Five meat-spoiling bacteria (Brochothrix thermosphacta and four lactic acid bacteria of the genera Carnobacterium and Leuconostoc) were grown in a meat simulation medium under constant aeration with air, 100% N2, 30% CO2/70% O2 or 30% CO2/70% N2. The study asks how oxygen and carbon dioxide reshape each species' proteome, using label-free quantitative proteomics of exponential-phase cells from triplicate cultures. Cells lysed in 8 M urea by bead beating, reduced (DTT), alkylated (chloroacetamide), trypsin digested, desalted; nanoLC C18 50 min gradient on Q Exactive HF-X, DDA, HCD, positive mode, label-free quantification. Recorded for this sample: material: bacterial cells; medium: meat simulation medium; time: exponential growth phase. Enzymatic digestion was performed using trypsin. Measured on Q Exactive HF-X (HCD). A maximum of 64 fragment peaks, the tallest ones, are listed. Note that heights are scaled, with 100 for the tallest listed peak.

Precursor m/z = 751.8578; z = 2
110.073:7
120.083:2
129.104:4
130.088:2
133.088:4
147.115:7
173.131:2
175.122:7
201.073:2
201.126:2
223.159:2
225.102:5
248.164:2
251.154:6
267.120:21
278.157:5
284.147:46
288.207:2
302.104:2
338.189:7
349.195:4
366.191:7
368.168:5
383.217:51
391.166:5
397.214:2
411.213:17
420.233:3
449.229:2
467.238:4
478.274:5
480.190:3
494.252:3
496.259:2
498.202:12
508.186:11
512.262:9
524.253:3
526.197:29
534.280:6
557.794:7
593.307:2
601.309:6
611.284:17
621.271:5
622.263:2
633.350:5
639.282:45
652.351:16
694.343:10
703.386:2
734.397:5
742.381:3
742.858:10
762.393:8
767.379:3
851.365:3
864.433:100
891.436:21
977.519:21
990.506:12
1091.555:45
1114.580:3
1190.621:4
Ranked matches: {"N[Deamidated]GESHLPDGSFSVR": "near certain, 99%"}
Mods: deamidation on N1
Monoisotopic mass: 1501.6797 Da
Matched intensity: 50%
Measured neutral mass: 1501.701 Da
Assigned peaks:
  110.07 imm H
  120.08 imm F
  175.12 y(1)
  223.16 int HL-CO
  225.10 int SH
  251.15 int HL
  302.10 b(3)
  338.19 int SHL
  498.20 a(5)
  508.19 b(5)-H2O
  526.20 b(5)
  557.79 y(10)^2
  601.31 y(11)^2
  611.28 a(6)
  621.27 b(6)-H2O
  639.28 b(6)
  652.35 y(6)
  694.34 y(13)^2
  742.86 precursor-H2O^2
  767.38 y(7)
  851.37 b(8)
  864.43 y(8)
  977.52 y(9)
  1114.58 y(10)